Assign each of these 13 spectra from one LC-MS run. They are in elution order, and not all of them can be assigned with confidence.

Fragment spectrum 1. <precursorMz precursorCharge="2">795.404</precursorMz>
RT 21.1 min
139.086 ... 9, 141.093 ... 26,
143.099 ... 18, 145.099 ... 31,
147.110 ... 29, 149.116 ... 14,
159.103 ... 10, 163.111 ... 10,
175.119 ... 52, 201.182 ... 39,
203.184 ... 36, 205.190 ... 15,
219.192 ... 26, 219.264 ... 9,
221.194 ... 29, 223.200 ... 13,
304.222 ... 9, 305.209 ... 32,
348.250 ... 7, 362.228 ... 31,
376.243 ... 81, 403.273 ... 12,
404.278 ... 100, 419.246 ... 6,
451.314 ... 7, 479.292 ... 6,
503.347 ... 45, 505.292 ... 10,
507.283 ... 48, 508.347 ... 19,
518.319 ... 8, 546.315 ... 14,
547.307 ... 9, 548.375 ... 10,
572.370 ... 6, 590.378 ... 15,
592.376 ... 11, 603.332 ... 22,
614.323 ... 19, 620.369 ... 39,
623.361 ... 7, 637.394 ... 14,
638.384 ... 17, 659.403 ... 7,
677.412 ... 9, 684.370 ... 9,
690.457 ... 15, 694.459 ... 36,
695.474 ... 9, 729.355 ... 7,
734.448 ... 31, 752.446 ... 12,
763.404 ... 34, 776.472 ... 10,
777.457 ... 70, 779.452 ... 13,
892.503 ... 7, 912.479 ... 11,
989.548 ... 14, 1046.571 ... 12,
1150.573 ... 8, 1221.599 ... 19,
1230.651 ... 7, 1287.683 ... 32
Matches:
  (itraq8)-AGNHIDIM(ox)NER, probability 90%
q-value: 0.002 | Order not shown by the fragments: G2-N3, I5-D6, I7-E10
Fragment assignments: 175.119 y_1, 376.243 b_1, 547.307 b_3, 684.370 b_4, 912.479 b_6, 614.323 y_5-CH4SO, 779.452 b_5-H2O, 348.250 a_1, 763.404 parent-CH4SO^2, 305.209 cleaved tag

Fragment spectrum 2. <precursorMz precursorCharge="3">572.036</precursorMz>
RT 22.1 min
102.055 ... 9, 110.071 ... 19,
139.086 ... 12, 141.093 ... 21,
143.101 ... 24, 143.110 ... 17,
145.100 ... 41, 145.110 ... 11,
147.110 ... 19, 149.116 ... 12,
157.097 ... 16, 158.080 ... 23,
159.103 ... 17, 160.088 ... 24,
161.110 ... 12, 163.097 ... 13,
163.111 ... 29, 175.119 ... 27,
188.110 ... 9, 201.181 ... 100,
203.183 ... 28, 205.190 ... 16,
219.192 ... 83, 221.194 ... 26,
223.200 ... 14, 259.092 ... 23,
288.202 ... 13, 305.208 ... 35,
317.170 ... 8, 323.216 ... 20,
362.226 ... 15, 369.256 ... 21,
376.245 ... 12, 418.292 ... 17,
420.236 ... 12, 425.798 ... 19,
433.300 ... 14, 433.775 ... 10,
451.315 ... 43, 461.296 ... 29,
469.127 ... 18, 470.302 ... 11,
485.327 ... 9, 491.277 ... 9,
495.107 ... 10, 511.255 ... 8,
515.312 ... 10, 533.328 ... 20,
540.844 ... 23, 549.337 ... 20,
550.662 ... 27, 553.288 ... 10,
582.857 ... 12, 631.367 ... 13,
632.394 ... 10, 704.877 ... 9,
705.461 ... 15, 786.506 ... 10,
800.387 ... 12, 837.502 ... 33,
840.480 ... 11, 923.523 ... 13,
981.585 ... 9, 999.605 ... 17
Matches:
  (itraq8)-K(itraq8)AGAEVVK(itraq8), probability 65%
  (itraq8)-K(itraq8)LQDAVK(itraq8), probability 5%
  other, probability 30%
Fragment assignments for the first candidate: 451.315 y_1, 369.256 b_1^2, 533.328 b_5^2, 582.857 b_6^2, 632.394 b_7^2, 102.055 immonium E, 305.208 cleaved tag

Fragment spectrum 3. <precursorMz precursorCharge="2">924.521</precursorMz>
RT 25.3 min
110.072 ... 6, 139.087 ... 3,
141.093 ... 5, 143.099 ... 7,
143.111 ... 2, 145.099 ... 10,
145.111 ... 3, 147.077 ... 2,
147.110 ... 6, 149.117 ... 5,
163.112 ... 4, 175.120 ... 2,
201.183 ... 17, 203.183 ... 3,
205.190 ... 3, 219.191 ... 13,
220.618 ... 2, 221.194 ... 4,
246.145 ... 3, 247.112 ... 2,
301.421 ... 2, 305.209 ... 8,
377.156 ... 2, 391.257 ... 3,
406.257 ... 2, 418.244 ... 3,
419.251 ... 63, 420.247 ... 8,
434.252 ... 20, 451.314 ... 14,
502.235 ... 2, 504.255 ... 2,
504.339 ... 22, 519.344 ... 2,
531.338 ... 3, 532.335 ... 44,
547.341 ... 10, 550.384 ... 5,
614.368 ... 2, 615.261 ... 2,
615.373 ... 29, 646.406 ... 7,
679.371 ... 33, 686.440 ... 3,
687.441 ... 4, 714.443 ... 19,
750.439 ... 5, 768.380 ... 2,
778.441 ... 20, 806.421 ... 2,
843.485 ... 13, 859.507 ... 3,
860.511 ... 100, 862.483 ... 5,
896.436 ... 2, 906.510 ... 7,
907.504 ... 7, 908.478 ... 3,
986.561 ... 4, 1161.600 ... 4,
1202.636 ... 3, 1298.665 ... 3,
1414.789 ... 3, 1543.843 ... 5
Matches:
  (itraq8)-ELVTDGNQHVK(itraq8), probability 99%
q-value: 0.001 | Order not shown by the fragments: T4-D5, G6-Q8
Fragment assignments: 451.314 y_1, 550.384 y_2, 687.441 y_3, 986.561 y_6, 1202.636 y_8, 1414.789 y_10, 434.252 b_1, 547.341 b_2, 646.406 b_3, 862.483 b_5, 1161.600 b_8, 1298.665 b_9, 406.257 a_1, 519.344 a_2, 110.072 immonium H, 305.209 cleaved tag

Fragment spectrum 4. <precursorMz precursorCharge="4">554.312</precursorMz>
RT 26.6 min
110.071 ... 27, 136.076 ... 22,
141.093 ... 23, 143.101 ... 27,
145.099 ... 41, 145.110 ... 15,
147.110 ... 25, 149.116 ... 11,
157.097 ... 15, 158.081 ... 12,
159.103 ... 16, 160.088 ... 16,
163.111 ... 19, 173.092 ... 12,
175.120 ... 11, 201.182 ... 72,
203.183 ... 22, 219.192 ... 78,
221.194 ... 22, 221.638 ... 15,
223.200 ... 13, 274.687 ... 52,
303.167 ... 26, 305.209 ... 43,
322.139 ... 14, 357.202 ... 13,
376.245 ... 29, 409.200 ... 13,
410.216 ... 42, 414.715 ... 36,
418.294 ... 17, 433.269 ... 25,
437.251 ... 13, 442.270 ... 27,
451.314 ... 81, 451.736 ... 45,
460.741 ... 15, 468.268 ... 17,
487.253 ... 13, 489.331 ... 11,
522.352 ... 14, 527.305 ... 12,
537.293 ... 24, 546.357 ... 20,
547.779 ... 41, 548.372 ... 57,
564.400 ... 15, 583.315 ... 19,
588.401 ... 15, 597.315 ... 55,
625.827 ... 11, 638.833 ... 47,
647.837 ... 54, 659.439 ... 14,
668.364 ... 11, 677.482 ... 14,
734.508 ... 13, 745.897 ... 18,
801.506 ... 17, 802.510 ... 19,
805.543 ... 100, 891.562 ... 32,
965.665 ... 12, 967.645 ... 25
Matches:
  (itraq8)-RVDM(ox)QSGVTITASPK(itraq8), probability 90%
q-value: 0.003 | Order not shown by the fragments: R1-G7, I10-S13
Fragment assignments: 451.314 y_1, 548.372 y_2, 274.687 y_2^2, 547.779 b_7^2, 597.315 b_8^2, 647.837 b_9^2, 638.833 b_9-H2O^2, 745.897 b_11-H2O^2, 305.209 cleaved tag

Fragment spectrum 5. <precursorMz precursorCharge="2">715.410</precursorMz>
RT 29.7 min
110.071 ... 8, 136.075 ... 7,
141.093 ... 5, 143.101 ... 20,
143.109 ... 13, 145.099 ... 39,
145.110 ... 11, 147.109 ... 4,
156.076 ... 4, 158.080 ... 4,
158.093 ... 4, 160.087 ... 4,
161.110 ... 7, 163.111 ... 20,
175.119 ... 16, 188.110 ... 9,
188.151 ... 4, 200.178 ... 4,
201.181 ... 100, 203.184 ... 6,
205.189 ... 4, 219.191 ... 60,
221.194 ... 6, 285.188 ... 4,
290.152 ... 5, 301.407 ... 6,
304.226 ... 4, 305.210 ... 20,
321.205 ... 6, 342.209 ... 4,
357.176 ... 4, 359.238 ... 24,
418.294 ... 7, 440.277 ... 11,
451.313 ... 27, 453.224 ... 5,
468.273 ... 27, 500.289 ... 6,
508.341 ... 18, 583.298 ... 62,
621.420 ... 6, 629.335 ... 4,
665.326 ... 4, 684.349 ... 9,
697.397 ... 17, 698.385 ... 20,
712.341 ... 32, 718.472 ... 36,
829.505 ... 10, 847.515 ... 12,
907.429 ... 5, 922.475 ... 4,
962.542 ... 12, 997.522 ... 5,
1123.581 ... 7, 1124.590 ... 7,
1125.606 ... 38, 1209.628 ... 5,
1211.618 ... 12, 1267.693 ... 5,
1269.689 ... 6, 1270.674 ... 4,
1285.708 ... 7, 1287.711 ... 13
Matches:
  (itraq8)-YDEPLGK(itraq8), probability 99%
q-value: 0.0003 | Order not shown by the fragments: none
Fragment assignments: 451.313 y_1, 508.341 y_2, 621.420 y_3, 718.472 y_4, 847.515 y_5, 962.542 y_6, 468.273 b_1, 583.298 b_2, 712.341 b_3, 922.475 b_5, 829.505 y_5-H2O, 440.277 a_1, 684.349 a_3, 136.075 immonium Y, 305.210 cleaved tag

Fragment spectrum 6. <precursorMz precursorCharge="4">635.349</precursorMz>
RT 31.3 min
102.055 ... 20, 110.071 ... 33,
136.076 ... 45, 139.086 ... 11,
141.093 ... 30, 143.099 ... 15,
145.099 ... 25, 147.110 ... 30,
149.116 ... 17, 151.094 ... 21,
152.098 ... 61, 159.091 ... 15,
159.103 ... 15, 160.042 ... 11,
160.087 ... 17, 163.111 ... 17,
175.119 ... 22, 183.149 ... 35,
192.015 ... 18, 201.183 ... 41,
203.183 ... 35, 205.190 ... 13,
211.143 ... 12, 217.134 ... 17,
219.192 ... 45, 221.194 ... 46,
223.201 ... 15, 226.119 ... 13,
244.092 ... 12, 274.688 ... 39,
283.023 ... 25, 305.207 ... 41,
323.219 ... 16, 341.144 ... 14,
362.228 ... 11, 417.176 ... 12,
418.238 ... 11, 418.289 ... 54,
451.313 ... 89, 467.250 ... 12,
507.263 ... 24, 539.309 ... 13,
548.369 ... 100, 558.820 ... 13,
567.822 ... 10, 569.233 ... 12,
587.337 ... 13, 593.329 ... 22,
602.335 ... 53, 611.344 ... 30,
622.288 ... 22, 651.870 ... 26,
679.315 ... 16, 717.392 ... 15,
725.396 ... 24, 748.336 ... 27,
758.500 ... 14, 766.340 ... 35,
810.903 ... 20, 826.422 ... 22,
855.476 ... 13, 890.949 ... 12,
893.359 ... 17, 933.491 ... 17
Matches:
  (itraq8)-RPSSISTTSVESDEPLPK(itraq8), probability 90%
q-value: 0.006 | Order not shown by the fragments: R1-T8, V10-E11, S12-D13, P15-L16
Fragment assignments: 451.313 y_1, 548.369 y_2, 274.688 y_2^2, 758.500 y_4, 567.822 b_8^2, 611.344 b_9^2, 725.396 b_11^2, 826.422 b_13^2, 890.949 b_14^2, 558.820 b_8-H2O^2, 602.335 b_9-H2O^2, 651.870 b_10-H2O^2, 102.055 immonium E

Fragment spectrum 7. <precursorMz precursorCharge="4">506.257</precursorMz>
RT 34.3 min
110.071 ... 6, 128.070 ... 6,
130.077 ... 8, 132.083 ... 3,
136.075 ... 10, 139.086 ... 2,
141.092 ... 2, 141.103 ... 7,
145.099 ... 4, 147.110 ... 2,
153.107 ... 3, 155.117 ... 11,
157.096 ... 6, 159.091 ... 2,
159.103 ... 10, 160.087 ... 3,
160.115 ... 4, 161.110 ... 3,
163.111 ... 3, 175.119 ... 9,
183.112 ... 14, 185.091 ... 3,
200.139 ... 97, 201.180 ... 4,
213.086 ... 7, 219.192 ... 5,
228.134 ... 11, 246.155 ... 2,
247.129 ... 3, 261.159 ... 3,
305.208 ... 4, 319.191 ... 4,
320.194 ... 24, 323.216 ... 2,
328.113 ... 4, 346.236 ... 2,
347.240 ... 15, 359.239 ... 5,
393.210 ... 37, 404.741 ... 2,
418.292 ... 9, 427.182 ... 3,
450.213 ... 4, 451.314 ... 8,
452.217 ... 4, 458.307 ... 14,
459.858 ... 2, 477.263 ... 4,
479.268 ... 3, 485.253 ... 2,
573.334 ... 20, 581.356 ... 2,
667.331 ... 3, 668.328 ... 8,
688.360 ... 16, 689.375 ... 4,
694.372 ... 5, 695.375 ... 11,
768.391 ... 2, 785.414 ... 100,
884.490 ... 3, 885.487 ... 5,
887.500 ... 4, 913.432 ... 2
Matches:
  (itraq8)-IYDC(cam)GPAPDYDK(itraq8), probability 90%
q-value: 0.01 | Order not shown by the fragments: D3-G5, P6-D11
Fragment assignments: 451.314 y_1, 418.292 b_1, 581.356 b_2, 913.432 b_5, 136.075 immonium Y

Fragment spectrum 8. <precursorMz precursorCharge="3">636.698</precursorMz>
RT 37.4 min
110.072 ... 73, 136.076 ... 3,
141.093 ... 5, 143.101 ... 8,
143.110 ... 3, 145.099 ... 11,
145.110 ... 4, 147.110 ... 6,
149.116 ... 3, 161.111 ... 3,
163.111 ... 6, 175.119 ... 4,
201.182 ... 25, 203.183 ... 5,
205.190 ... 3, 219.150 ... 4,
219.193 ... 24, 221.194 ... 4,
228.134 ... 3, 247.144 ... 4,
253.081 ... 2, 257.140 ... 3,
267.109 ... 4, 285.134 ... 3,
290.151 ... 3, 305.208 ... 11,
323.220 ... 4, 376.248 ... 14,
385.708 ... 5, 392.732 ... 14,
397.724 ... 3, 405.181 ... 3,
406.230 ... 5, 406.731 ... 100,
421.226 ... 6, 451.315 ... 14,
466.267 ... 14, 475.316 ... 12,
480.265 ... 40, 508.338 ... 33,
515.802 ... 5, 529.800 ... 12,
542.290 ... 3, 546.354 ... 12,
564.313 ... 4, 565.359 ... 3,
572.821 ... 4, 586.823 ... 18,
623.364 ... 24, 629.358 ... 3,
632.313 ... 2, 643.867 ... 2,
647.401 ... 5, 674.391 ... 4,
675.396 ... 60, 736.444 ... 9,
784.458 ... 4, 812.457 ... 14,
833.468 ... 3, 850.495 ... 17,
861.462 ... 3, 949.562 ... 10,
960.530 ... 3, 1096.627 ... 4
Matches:
  (itraq8)-AVAEHFVNINGK(itraq8) isolated at M+1, probability 90%
Order not shown by the fragments: I9-N10
Fragment assignments: 451.315 y_1, 508.338 y_2, 376.248 b_1, 475.316 b_2, 546.354 b_3, 675.396 b_4, 812.457 b_5, 406.731 b_5^2, 480.265 b_6^2, 529.800 b_7^2, 586.823 b_8^2, 397.724 b_5-H2O^2, 647.401 a_4, 784.458 a_5, 219.150 internal FV-CO, 228.134 internal NI, 247.144 internal FV, 257.140 internal HF-CO, 267.109 internal EH, 285.134 internal HF, 110.072 immonium H

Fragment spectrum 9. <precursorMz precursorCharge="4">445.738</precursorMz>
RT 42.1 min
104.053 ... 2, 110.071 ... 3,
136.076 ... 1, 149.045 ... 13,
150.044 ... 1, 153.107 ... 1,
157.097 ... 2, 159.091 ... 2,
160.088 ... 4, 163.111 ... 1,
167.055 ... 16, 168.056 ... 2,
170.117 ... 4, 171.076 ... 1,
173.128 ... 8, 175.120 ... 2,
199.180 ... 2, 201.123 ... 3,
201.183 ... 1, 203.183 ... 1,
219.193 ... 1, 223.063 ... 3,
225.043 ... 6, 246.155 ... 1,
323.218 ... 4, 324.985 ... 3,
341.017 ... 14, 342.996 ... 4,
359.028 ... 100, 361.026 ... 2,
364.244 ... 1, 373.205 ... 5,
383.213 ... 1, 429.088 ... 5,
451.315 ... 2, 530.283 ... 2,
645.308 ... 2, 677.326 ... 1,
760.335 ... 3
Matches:
  (itraq8)-SLIISAMDDFHAR, probability 90%
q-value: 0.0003 | Order not shown by the fragments: S1-M7
Fragment assignments: 175.120 y_1, 246.155 y_2, 383.213 y_3, 530.283 y_4, 645.308 y_5, 760.335 y_6, 104.053 immonium M, 110.071 immonium H

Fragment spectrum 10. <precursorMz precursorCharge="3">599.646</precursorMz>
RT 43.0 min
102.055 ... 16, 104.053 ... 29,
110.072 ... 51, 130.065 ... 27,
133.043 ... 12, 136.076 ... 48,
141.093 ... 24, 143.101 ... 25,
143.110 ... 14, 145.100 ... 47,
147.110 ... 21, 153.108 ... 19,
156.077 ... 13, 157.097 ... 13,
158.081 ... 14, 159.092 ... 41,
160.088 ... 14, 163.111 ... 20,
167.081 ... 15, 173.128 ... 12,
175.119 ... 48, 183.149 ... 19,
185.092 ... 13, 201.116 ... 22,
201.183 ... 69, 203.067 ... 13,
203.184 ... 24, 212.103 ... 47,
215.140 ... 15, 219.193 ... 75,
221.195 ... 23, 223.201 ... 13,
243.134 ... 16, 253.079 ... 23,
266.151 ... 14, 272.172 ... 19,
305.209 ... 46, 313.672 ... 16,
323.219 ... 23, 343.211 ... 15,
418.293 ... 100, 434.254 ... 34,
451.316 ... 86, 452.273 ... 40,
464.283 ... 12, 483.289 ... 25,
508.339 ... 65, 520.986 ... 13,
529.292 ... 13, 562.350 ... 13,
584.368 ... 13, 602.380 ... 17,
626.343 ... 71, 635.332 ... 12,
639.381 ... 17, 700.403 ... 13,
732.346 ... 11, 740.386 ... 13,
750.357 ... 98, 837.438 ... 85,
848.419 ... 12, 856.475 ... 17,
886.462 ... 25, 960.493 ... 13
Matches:
  (itraq8)-ENSDPLPNPWAPR, probability 99%
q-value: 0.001 | Order not shown by the fragments: N2-S3, P5-L6
Fragment assignments: 175.119 y_1, 272.172 y_2, 343.211 y_3, 529.292 y_4, 626.343 y_5, 313.672 y_5^2, 740.386 y_6, 837.438 y_7, 434.254 b_1, 635.332 b_3, 750.357 b_4, 960.493 b_6, 732.346 b_4-H2O, 102.055 immonium E, 159.092 immonium W

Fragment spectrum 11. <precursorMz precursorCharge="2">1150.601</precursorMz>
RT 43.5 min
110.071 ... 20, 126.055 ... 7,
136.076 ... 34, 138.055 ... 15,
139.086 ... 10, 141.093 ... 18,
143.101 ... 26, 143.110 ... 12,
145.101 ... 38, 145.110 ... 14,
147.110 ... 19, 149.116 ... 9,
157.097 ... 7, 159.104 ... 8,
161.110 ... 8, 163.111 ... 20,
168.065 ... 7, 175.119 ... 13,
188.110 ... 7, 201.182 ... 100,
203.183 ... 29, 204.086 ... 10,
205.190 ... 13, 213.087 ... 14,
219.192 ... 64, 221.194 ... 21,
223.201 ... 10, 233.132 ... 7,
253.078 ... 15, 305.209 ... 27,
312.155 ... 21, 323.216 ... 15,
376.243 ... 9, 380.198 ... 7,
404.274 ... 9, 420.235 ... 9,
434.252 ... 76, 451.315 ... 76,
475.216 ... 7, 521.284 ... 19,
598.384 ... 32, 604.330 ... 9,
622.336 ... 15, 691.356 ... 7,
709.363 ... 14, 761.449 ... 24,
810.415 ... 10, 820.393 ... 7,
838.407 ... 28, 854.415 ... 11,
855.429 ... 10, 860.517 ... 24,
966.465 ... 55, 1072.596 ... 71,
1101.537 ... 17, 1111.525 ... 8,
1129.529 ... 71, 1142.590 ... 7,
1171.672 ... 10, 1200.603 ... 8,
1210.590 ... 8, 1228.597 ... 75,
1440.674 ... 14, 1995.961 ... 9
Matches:
  (itraq8)-ESTSEQYVPDVYFK(itraq8), probability 99%
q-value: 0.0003 | Order not shown by the fragments: P9-D10
Fragment assignments: 451.315 y_1, 598.384 y_2, 761.449 y_3, 860.517 y_4, 1072.596 y_6, 1171.672 y_7, 434.252 b_1, 521.284 b_2, 622.336 b_3, 709.363 b_4, 838.407 b_5, 966.465 b_6, 1129.529 b_7, 1228.597 b_8, 1440.674 b_10, 691.356 b_4-H2O, 820.393 b_5-H2O, 1111.525 b_7-H2O, 1210.590 b_8-H2O, 810.415 a_5, 1101.537 a_7, 1200.603 a_8, 213.087 internal PD, 312.155 internal VPD, 475.216 internal YVPD, 136.076 immonium Y

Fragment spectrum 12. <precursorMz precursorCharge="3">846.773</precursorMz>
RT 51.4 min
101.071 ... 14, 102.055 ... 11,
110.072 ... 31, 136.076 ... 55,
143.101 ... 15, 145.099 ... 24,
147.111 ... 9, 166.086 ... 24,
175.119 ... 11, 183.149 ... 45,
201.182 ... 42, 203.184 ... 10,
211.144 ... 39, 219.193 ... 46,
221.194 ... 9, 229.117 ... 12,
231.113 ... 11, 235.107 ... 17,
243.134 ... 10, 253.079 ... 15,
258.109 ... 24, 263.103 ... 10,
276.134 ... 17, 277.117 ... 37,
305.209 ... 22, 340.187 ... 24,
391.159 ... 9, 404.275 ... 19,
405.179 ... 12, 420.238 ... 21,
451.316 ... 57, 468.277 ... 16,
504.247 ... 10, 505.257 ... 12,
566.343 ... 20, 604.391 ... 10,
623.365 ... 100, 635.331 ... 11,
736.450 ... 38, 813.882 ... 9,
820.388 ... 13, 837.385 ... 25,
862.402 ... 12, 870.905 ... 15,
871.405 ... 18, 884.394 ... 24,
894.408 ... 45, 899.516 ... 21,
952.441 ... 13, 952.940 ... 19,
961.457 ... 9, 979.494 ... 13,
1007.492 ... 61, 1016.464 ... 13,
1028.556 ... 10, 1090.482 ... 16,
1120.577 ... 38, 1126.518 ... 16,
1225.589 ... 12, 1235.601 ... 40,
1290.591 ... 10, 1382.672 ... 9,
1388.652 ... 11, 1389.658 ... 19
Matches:
  (itraq8)-DTNSDGLIDFQEYIGDK(itraq8), probability 90%
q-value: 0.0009 | Order not shown by the fragments: T2-N3, S4-D5
Fragment assignments: 451.316 y_1, 566.343 y_2, 623.365 y_3, 736.450 y_4, 899.516 y_5, 1028.556 y_6, 420.238 b_1, 635.331 b_3, 837.385 b_5, 894.408 b_6, 1007.492 b_7, 1120.577 b_8, 1235.601 b_9, 1382.672 b_10, 979.494 a_7, 391.159 internal DFQ, 504.247 internal IDFQ, 101.071 immonium Q, 102.055 immonium E, 136.076 immonium Y

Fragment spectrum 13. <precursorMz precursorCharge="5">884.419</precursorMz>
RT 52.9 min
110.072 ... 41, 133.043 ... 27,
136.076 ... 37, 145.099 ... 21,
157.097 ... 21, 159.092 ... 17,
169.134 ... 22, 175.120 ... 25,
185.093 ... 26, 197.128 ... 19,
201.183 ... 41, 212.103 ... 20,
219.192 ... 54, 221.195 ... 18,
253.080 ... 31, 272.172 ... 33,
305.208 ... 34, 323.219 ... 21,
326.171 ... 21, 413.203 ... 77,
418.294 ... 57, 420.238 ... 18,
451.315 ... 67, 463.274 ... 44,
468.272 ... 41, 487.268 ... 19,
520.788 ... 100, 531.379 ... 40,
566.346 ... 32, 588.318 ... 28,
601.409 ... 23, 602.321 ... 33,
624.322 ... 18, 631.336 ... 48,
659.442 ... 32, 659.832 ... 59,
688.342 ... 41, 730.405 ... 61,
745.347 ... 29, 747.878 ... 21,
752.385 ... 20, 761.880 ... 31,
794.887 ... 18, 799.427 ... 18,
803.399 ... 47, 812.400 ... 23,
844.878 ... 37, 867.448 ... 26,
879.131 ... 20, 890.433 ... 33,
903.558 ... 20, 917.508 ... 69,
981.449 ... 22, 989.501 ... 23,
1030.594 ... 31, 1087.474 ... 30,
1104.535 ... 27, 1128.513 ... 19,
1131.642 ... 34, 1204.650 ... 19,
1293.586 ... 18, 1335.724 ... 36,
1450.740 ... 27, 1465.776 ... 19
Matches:
  (itraq8)-YYVC(cam)VDTSGTGVLLPSIDPVEC(cam)PDGQYFNDQHTNPR, probability 90%
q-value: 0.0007 | Order not shown by the fragments: T7-L14, P15-D18, P19-C22, P23-Y27, N29-D30, T33-N34
Fragment assignments: 175.120 y_1, 272.172 y_2, 487.268 y_4, 624.322 y_5, 752.385 y_6, 981.449 y_8, 1128.513 y_9, 844.878 y_14^2, 1087.474 y_18^2, 1293.586 y_22^2, 468.272 b_1, 631.336 b_2, 730.405 b_3, 890.433 b_4, 989.501 b_5, 1104.535 b_6, 326.171 internal IDP, 413.203 internal PSID, 110.072 immonium H, 133.043 immonium C(cam), 136.076 immonium Y

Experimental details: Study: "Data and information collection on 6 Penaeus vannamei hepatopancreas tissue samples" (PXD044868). Species of origin: Penaeus vannamei. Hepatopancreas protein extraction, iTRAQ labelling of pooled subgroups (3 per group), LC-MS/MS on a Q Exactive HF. Conditions of this sample: material: hepatopancreas; treatment: white spot syndrome virus infection; time: 12 h post infection. Proteolysis was carried out with trypsin. MS instrument: Q Exactive HF.